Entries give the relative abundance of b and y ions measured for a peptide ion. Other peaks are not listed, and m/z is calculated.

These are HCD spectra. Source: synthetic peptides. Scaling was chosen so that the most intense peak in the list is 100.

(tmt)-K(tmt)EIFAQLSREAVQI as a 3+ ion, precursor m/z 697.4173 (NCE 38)
moz:132.102 | i:9 | ann:y1
moz:260.160 | i:10 | ann:y2
moz:294.218 | i:12 | ann:b1++
moz:358.739 | i:100 | ann:b2++
moz:415.281 | i:54 | ann:b3++
moz:488.815 | i:45 | ann:b4++
moz:524.334 | i:27 | ann:b5++
moz:587.428 | i:4 | ann:b1
moz:588.363 | i:52 | ann:b6++
moz:644.905 | i:22 | ann:b7++
moz:688.421 | i:11 | ann:b8++
moz:715.410 | i:3 | ann:y6
moz:716.471 | i:7 | ann:b2
moz:766.472 | i:5 | ann:b9++
moz:802.442 | i:16 | ann:y7
moz:829.555 | i:4 | ann:b3
moz:830.993 | i:9 | ann:b10++
moz:866.512 | i:32 | ann:b11++
moz:915.526 | i:15 | ann:y8
moz:916.046 | i:28 | ann:b12++
moz:976.623 | i:3 | ann:b4
moz:980.075 | i:8 | ann:b13++
moz:1043.584 | i:12 | ann:y9
moz:1047.660 | i:3 | ann:b5
moz:1114.621 | i:15 | ann:y10
moz:1175.719 | i:2 | ann:b6
moz:1261.690 | i:17 | ann:y11
moz:1374.774 | i:6 | ann:y12
moz:1503.817 | i:3 | ann:y13

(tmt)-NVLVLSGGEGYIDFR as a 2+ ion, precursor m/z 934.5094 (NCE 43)
moz:175.119 | i:24 | ann:y1
moz:322.187 | i:100 | ann:y2
moz:344.213 | i:61 | ann:b1
moz:437.214 | i:3 | ann:y3
moz:443.282 | i:41 | ann:b2
moz:556.366 | i:34 | ann:b3
moz:655.434 | i:16 | ann:b4
moz:768.518 | i:5 | ann:b5
moz:770.383 | i:5 | ann:y6
moz:855.550 | i:1 | ann:b6
moz:1013.469 | i:1 | ann:y9
moz:1100.501 | i:2 | ann:y10
moz:1213.585 | i:2 | ann:y11
moz:1312.653 | i:1 | ann:y12

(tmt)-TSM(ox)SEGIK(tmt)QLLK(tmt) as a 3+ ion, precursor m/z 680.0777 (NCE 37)
moz:331.218 | i:43 | ann:b1
moz:376.276 | i:100 | ann:y1
moz:418.250 | i:24 | ann:b2
moz:489.360 | i:62 | ann:y2
moz:544.384 | i:51 | ann:y5++
moz:565.285 | i:7 | ann:b3
moz:600.926 | i:14 | ann:y6++
moz:602.444 | i:46 | ann:y3
moz:629.437 | i:77 | ann:y7++
moz:654.865 | i:14 | ann:b8++
moz:693.958 | i:60 | ann:y8++
moz:718.895 | i:16 | ann:b9++
moz:730.502 | i:47 | ann:y4
moz:737.474 | i:45 | ann:y9++
moz:775.437 | i:17 | ann:b10++
moz:781.360 | i:10 | ann:b5
moz:810.992 | i:3 | ann:y10++
moz:831.979 | i:15 | ann:b11++
moz:838.381 | i:7 | ann:b6
moz:854.508 | i:10 | ann:y11++
moz:951.465 | i:5 | ann:b7
moz:1257.866 | i:3 | ann:y7
moz:1662.950 | i:14 | ann:b11